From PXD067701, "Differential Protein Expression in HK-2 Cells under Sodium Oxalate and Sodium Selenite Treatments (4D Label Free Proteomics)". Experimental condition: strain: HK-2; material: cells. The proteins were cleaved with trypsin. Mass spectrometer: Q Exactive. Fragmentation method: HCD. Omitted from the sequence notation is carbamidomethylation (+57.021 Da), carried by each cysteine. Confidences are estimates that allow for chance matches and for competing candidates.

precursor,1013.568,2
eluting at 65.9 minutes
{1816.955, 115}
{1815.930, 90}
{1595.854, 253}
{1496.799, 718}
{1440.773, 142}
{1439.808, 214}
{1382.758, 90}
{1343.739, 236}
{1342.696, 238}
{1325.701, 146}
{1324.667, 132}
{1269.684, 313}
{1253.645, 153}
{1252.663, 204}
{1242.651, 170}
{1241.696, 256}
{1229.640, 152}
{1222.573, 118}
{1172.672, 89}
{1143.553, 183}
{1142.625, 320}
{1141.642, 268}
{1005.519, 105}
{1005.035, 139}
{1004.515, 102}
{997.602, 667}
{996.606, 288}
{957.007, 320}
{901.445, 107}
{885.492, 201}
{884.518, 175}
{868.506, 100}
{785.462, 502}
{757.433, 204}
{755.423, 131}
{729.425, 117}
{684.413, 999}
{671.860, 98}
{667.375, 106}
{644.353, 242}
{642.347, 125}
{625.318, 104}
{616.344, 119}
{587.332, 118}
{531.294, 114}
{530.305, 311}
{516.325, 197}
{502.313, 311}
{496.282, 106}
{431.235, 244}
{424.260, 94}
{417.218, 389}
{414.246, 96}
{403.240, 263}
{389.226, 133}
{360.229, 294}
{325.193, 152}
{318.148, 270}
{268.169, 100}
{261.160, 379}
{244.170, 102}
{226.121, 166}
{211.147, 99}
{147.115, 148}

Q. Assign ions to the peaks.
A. y1 = 147.12, b2 = 211.15, PAG internal = 226.12, y2 = 261.16, b3 = 268.17, PGY internal = 318.15, PAGV internal = 325.19, y3 = 360.23, a4 = 403.24, PGYV internal = 417.22, PAGVV internal = 424.26, b4 = 431.24, y5 = 516.33, b5 = 530.31, b6 = 587.33, b7 = 644.35, y7-NH3 = 667.38, y7 = 684.41, b8 = 757.43, y8 = 785.46, y9 = 884.52, b9 = 885.49, y20^2+ = 957.01, parent-NH3^2+ = 1005.04, y12 = 1141.64, y13-NH3 = 1252.66, y13 = 1269.68, b14-NH3 = 1325.70, b14 = 1342.70, y14 = 1382.76, y15 = 1439.81, y16 = 1496.80

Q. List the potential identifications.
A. LPGYVGGIQEGAVTPAGVVNK (confident, 99%)